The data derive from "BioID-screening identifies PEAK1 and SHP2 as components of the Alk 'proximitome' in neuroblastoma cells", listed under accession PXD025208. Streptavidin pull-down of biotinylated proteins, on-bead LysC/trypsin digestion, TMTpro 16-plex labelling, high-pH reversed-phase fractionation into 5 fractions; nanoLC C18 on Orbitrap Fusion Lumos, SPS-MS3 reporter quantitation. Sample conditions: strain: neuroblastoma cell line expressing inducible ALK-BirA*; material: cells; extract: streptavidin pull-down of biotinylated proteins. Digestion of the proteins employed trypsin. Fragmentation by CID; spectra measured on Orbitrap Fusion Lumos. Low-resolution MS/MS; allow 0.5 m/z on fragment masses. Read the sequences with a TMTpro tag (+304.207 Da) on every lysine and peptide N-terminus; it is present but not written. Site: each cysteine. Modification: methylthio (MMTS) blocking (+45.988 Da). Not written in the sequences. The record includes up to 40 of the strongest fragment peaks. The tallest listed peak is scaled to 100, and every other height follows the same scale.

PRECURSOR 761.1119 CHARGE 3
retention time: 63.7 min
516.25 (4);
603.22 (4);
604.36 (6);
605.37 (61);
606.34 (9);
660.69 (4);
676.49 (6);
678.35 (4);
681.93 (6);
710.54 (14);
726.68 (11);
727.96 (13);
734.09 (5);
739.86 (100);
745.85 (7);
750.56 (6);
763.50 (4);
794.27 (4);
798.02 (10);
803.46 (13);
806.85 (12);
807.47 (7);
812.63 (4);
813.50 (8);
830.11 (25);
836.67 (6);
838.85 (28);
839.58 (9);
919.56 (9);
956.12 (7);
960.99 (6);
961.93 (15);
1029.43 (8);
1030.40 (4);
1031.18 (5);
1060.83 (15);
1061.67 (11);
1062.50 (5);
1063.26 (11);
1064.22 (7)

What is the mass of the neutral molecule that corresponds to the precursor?
Mass (neutral) 2280.314 Da, computed as (m/z − 1.00728) × 3.

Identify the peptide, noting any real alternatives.
FKM(+15.99)PSFGVSAPGK
How sure: confident, 99%

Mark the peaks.
y3+ (605.37) | y3+ isotope (606.34) | y4+ (676.49) | b6++ (681.93) | b7++ (710.54) | y5+ (763.50) | b9++ (803.46) | b10-H2O++ (830.11) | b10++ (838.85) | y7+ (919.56)